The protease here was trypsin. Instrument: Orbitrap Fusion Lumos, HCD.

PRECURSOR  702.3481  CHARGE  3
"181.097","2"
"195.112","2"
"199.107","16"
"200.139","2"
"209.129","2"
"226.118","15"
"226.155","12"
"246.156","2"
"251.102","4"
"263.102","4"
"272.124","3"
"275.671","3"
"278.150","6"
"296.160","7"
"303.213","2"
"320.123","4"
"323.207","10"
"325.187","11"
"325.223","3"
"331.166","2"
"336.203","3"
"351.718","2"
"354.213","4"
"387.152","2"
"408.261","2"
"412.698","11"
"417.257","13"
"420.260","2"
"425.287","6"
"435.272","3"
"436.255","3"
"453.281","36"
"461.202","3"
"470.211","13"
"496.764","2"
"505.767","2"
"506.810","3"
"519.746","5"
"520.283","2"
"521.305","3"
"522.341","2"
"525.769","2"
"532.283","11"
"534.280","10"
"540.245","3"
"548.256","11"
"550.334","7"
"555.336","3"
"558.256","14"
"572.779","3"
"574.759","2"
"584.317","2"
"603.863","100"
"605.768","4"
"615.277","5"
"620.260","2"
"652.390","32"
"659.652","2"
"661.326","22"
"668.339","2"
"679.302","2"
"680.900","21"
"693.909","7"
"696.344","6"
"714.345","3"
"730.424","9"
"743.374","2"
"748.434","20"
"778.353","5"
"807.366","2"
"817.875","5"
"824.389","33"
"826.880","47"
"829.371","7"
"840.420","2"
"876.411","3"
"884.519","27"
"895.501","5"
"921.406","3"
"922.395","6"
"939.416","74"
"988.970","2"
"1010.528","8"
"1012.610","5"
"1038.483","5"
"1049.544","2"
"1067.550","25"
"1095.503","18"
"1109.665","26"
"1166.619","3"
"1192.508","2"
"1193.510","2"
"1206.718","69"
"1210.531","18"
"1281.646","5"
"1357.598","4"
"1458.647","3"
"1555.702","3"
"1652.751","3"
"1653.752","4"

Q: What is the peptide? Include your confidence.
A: KPQVPPTFDGVDYEDNKR
P(correct): 99%

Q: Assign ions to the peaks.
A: 303.213 y2; 417.257 y3; 209.129 y3++; 532.283 y4; 661.326 y5; 331.166 y5++; 824.389 y6; 412.698 y6++; 939.416 y7; 470.211 y7++; 1038.483 y8; 519.746 y8++; 1095.503 y9; 548.256 y9++; 1210.531 y10; 605.768 y10++; 1357.598 y11; 679.302 y11++; 1458.647 y12; 1555.702 y13; 778.353 y13++; 1652.751 y14; 826.880 y14++; 876.411 y15++; 988.970 y17++; 659.652 y17+++; 226.155 b2; 354.213 b3; 453.281 b4; 550.334 b5; 275.671 b5++; 748.434 b7; 895.501 b8; 1010.528 b9; 505.767 b9++; 1067.550 b10; 534.280 b10++; 1166.619 b11; 1281.646 b12; 807.366 y6-NH3; 921.406 y7-H2O; 922.395 y7-NH3; 461.202 y7-H2O++; 1193.510 y10-NH3; 817.875 y14-H2O++; 336.203 b3-H2O; 435.272 b4-H2O; 436.255 b4-NH3; 730.424 b7-H2O; 496.764 b9-H2O++; 1049.544 b10-H2O; 525.769 b10-NH3++; 714.345 b13-NH3++; 425.287 a4; 522.341 a5; 696.344 precursor-H2O+++; 181.097 PT-H2O internal; 195.112 PP internal; 199.107 PT internal; 226.118 PQ internal; 263.102 FD internal; 272.124 DGV internal; 278.150 PPT-H2O internal; 296.160 PPT internal; 320.123 FDG internal; 325.187 PQV internal; 387.152 DGVD internal; 558.256 PPTFD internal; 615.277 PPTFDG internal; 1653.752 y14 13C